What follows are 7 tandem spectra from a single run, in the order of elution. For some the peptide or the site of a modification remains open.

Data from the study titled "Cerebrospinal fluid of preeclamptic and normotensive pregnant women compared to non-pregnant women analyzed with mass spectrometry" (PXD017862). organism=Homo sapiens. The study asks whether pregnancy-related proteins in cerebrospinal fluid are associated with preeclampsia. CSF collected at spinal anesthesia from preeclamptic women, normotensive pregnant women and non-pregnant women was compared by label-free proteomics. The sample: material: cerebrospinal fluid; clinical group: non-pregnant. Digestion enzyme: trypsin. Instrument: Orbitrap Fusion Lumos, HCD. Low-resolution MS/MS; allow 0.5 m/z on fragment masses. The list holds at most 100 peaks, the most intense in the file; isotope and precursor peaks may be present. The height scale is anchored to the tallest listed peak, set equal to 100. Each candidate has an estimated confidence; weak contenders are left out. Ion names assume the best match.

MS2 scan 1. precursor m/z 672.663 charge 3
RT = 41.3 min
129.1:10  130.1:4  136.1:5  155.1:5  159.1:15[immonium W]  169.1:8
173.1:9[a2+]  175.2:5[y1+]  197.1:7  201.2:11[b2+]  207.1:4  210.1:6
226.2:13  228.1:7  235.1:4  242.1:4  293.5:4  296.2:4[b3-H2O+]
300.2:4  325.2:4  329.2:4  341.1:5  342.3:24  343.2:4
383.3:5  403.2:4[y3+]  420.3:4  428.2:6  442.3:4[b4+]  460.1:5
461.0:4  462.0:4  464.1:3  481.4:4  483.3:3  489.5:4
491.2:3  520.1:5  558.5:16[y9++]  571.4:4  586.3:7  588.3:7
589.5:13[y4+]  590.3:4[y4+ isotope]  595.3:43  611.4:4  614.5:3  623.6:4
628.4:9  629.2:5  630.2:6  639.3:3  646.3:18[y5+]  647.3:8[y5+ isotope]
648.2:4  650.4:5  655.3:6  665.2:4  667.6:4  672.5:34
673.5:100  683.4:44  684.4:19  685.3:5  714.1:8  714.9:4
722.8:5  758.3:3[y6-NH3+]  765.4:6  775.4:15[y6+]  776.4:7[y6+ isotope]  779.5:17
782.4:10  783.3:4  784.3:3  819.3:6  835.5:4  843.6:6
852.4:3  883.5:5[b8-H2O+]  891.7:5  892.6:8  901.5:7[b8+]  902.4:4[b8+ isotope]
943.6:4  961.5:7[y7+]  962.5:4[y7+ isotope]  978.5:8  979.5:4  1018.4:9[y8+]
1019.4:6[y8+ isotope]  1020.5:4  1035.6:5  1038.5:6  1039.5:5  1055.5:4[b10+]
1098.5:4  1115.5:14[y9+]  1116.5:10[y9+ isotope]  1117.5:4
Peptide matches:
#1 ISIKPTC[Carbamidomethyl]TPGWQ[Deamidated]GWNNR - high, 90%
#2 ISIKPTC[Carbamidomethyl]TPGWQGWNN[Deamidated]R - very low, 5%
Localization is not certain.

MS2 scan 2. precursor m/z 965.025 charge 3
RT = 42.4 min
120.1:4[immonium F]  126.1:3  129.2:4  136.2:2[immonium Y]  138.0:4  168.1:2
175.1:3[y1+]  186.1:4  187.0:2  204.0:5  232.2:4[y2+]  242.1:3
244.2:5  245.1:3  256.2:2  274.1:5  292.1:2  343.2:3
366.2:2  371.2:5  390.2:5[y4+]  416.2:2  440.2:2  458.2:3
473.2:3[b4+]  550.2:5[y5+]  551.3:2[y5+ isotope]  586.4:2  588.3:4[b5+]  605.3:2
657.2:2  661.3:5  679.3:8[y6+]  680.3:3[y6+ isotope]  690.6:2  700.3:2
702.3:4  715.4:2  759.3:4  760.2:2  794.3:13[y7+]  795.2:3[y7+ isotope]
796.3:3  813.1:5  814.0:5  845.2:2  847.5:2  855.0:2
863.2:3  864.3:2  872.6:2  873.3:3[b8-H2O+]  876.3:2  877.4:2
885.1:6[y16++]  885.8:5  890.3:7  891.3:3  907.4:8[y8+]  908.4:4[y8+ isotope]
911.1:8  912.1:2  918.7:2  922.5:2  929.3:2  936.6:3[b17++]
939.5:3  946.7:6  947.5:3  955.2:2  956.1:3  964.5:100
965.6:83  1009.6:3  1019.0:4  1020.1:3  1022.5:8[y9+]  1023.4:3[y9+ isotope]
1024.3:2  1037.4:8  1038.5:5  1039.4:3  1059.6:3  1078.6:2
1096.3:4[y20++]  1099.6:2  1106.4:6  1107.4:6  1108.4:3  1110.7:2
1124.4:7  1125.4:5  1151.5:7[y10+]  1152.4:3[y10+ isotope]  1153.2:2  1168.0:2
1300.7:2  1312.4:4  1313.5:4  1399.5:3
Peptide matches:
#1 DGYHDN[Deamidated]GMFSPSGESC[Carbamidomethyl]EDIDEC[Carbamidomethyl]GTGR - moderate, 75%

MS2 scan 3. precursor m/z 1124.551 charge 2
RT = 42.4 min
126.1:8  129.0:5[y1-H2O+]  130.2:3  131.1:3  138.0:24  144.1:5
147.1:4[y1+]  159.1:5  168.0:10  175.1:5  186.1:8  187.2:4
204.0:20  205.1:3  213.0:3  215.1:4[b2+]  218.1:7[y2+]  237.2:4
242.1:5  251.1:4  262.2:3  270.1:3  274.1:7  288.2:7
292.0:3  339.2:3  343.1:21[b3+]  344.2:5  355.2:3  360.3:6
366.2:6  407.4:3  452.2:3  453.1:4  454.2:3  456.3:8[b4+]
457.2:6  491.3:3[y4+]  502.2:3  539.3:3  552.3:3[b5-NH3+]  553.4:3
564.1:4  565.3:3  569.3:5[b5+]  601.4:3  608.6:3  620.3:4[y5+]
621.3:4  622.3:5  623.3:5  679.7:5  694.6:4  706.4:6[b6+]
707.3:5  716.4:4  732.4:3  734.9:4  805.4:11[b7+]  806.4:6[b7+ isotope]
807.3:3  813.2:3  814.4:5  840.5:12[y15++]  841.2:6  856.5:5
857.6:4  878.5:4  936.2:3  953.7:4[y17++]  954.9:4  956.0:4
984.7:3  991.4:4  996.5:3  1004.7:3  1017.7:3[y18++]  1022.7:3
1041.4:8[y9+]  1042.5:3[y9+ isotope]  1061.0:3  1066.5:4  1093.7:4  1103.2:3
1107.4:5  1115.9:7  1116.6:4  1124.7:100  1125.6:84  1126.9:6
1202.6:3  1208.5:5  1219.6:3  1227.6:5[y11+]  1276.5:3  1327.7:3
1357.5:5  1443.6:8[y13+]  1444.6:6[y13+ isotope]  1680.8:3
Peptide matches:
#1 TLQIIHVSEADSGNYQ[Deamidated]C[Carbamidomethyl]IAK - high, 90%

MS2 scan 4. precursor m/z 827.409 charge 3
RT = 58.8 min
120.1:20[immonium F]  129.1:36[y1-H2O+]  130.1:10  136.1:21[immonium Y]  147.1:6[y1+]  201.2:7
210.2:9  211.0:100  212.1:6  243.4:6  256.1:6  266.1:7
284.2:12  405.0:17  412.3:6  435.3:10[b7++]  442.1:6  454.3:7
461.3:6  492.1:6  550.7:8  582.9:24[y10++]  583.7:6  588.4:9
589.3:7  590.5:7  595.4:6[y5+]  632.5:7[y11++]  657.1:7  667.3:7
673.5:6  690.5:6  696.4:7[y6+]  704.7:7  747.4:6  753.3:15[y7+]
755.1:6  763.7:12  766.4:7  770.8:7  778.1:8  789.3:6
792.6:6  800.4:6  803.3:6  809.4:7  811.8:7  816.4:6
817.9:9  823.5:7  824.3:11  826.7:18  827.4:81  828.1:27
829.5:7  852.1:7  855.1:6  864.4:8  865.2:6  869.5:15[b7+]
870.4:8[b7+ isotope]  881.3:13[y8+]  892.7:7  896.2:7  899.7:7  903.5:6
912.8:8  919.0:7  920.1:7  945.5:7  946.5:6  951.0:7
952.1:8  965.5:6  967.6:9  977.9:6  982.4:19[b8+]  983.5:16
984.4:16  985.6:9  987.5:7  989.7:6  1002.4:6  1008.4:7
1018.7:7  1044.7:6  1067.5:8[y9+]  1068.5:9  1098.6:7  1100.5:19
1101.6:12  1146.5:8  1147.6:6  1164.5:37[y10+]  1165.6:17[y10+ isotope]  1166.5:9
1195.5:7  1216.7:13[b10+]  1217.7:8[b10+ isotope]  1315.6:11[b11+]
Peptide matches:
#1 KAFC[Carbamidomethyl]SFQIYAVPWQGTM[Oxidation]TLSK picked at isotope +1 - high, 90%

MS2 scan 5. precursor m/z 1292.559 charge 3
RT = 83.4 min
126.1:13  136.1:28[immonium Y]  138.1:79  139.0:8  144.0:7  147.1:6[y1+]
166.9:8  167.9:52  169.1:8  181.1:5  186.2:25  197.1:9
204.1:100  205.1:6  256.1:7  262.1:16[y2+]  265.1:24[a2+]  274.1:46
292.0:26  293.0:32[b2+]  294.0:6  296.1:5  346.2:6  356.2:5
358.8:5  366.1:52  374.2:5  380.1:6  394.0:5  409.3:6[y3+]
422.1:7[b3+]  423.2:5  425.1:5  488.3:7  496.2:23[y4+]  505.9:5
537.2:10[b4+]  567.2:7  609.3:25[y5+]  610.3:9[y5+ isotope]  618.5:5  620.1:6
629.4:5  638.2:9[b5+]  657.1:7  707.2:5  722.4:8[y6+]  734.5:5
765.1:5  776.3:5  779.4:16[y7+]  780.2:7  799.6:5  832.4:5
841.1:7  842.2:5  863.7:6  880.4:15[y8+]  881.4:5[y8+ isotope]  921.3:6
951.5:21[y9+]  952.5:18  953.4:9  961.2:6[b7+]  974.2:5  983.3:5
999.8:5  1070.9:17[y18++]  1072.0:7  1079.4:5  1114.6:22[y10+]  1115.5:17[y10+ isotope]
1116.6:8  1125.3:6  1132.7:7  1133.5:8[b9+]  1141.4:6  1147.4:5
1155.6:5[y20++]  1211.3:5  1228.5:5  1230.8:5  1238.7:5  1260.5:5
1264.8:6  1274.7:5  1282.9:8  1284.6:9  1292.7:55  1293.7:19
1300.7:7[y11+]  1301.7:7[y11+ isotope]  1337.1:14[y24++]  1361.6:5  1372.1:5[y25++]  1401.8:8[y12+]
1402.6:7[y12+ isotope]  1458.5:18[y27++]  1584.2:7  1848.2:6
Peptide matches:
#1 YQ[Deamidated]EDTC[Carbamidomethyl]YGDAGSAFAVHDLEEDTWYATGILSFDK - high, 95%

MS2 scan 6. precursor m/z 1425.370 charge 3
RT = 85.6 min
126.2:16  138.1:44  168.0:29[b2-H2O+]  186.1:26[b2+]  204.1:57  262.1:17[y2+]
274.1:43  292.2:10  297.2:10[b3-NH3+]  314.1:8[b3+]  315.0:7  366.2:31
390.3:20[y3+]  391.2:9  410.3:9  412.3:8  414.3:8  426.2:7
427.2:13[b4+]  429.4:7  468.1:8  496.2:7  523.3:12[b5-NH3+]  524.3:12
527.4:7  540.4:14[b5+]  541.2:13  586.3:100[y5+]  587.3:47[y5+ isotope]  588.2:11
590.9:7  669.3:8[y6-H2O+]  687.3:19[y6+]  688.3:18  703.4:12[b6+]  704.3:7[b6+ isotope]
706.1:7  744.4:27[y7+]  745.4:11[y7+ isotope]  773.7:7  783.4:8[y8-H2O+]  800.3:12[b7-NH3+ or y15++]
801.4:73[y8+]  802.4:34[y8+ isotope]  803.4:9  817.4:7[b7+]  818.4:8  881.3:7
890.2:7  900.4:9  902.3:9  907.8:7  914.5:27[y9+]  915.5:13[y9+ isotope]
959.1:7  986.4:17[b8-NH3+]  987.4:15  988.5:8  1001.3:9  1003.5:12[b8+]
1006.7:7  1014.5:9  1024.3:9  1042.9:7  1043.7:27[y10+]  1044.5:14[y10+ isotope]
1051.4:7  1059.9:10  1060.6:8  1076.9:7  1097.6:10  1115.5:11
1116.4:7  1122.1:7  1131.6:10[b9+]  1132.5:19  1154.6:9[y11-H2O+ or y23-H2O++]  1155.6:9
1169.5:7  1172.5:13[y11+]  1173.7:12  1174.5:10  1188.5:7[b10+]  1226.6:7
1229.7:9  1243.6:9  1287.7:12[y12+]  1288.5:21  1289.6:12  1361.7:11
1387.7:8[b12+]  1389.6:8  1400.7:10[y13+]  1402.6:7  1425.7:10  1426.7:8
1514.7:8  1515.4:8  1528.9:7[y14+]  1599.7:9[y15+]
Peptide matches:
#1 QGQIIYNWQGAQSTQDEVAASAILTAQLDEELGGTPVQSR picked at isotope +1 - very low, 35%
#2 QGQIIYNWQ[Deamidated]GAQSTQDEVAASAILTAQLDEELGGTPVQSR - very low, 15%
#3 QGQIIYNWQGAQSTQ[Deamidated]DEVAASAILTAQLDEELGGTPVQSR - very low, 15%
#4 QGQIIYN[Deamidated]WQGAQSTQDEVAASAILTAQLDEELGGTPVQSR - very low, 10%

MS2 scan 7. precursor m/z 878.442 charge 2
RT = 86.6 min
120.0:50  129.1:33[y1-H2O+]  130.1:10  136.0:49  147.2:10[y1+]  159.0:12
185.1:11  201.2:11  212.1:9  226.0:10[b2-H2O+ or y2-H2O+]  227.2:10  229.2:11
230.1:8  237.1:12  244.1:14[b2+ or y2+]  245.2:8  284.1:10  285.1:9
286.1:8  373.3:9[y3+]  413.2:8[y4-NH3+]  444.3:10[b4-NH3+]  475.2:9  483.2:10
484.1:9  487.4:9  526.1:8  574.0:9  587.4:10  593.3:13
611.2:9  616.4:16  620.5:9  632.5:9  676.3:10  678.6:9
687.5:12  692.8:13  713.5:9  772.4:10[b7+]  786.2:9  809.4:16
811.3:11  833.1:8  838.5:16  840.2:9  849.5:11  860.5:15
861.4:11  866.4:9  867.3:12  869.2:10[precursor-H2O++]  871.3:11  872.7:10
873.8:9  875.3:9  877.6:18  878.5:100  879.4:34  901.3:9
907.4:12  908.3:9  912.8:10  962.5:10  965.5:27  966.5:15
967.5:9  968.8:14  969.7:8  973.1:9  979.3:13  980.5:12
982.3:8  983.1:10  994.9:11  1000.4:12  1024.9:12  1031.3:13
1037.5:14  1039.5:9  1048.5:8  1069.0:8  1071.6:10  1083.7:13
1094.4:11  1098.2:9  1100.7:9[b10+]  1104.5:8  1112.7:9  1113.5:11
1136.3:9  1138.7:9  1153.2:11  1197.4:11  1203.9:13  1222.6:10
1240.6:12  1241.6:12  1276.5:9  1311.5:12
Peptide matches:
#1 KDC[Carbamidomethyl]GPVDTKVPGAGEPK picked at isotope +1 - very high, 98%